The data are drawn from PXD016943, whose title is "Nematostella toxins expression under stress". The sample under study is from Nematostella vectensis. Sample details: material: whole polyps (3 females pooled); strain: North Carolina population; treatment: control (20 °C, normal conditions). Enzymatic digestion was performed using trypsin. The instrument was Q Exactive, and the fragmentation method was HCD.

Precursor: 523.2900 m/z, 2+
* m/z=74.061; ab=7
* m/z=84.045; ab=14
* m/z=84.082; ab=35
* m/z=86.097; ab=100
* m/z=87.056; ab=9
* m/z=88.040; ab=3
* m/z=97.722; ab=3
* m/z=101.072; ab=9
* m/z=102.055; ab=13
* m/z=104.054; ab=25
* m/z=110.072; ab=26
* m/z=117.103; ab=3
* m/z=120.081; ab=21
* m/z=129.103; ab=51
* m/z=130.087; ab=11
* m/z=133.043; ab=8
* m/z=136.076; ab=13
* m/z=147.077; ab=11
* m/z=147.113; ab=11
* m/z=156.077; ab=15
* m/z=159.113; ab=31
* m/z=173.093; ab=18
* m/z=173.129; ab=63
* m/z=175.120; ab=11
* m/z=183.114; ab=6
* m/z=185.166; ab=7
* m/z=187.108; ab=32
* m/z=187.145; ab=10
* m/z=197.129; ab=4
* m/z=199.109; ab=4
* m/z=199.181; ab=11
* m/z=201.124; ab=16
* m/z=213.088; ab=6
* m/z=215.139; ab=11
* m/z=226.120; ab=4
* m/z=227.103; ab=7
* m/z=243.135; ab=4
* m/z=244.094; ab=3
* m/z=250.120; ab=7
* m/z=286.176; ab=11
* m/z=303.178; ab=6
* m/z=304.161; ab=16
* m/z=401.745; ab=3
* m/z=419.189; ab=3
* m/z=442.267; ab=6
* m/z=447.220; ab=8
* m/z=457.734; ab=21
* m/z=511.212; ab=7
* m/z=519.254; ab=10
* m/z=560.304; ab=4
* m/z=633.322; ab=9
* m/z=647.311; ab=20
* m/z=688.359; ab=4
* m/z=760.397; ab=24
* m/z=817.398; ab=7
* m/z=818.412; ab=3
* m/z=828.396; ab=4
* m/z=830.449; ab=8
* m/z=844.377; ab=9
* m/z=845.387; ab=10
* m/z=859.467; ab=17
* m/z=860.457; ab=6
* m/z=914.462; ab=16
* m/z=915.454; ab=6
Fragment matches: 175.120 is y1 | 303.178 is y3 | 519.254 is y5 | 647.311 is y6 | 760.397 is y7 | 859.467 is y8 | 187.108 is b2 | 286.176 is b3 | 159.113 is a2 | 84.045 is immonium E-H2O | 86.097 is immonium L/I | 101.072 is immonium Q | 102.055 is immonium E
Rank 1: SVVLQSEGAR (0.99)
Modified residues: none; Monoisotopic mass: 1044.5564 Da; Mass error: +8.7 ppm; Share of listed intensity explained: 34%; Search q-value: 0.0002